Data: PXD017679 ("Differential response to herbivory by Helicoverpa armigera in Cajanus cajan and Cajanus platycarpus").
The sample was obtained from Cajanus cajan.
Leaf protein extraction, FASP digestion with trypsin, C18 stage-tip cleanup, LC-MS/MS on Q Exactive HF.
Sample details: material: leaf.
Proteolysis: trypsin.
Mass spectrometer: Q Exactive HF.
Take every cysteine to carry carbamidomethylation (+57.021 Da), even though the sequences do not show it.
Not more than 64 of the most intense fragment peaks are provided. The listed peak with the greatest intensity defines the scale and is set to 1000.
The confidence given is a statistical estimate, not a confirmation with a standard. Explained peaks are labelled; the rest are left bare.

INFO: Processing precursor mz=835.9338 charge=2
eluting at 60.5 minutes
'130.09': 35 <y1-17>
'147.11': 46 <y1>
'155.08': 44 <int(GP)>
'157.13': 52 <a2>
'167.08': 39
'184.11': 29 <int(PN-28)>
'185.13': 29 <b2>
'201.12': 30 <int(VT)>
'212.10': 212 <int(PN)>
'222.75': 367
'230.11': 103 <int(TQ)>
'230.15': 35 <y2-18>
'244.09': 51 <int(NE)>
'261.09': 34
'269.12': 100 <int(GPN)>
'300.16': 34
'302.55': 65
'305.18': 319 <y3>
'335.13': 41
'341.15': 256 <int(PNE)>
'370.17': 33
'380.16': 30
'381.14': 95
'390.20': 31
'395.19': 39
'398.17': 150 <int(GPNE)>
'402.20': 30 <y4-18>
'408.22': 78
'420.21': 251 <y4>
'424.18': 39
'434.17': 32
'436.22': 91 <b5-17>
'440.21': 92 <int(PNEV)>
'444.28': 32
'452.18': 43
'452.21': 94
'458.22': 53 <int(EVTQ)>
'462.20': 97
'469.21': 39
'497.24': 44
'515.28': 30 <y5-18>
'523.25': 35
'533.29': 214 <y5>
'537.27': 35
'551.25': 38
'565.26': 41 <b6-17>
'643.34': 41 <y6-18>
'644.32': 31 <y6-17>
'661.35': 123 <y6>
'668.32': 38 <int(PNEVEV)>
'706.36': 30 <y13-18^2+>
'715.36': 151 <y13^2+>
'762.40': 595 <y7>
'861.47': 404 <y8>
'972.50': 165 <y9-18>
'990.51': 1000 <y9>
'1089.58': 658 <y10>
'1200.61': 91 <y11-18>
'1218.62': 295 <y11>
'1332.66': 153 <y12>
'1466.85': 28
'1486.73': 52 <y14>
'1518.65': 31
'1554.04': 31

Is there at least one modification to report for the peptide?
No reportable modification.

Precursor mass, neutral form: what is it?
The neutral mass is 1669.853 Da, from (m/z − 1.00728) × 2.

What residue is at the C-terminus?
K (lysine).

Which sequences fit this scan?
IAGPNEVEVTQLDGTK [99%]

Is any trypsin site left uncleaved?
Missed sites: 0.

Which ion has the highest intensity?
m/z 990.51 = y9; the last 9 residues (EVTQLDGTK), charge 1+.

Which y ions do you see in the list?
y1, y3, y4, y5, y6, y7, y8, y9, y10, y11, y12, y13 and y14.

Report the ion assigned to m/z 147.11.
The peak at m/z 147.11 comes from y1, that is, the last residue (K), charge 1+.